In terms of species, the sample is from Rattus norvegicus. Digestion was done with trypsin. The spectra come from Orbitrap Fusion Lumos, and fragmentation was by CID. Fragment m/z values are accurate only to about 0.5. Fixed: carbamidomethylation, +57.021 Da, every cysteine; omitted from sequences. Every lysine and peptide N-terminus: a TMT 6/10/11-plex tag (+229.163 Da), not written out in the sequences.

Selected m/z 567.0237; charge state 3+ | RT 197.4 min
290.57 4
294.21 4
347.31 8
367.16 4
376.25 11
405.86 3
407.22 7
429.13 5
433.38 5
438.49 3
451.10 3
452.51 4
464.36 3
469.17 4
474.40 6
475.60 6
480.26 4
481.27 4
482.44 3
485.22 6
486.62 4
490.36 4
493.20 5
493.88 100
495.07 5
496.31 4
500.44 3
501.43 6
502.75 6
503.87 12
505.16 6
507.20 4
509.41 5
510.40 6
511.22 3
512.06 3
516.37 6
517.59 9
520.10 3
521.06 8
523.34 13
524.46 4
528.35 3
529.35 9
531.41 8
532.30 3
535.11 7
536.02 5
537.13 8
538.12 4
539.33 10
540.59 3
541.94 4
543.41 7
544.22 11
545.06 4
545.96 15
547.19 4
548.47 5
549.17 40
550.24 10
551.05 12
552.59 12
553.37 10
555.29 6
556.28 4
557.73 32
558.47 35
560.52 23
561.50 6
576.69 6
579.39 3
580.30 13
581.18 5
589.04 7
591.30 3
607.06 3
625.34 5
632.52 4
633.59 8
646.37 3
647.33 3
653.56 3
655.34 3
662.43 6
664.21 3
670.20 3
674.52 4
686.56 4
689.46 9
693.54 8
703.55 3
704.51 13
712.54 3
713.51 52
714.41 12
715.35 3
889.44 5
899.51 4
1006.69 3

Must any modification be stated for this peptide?
Modified: yes (oxidation on M11).

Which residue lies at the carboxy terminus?
Lysine, symbol K.

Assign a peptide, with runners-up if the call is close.
VISAIPPVLGM[Oxidation]K
Reliability: near certain
Alternatives: none

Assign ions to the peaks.
y1 (376.25), y7^2 (493.88), b8^2 (503.87), y2 (523.34), y2 iso1 (524.46), b3 (529.35), b9^2 (560.52), y3 (580.30), y3 iso1 (581.18), y4 (693.54), b5 (713.51), b5 iso1 (714.41), b8 (1006.69)

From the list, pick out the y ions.
y1, y2, y3, y4 and y7.

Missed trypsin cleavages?
Missed sites: 0.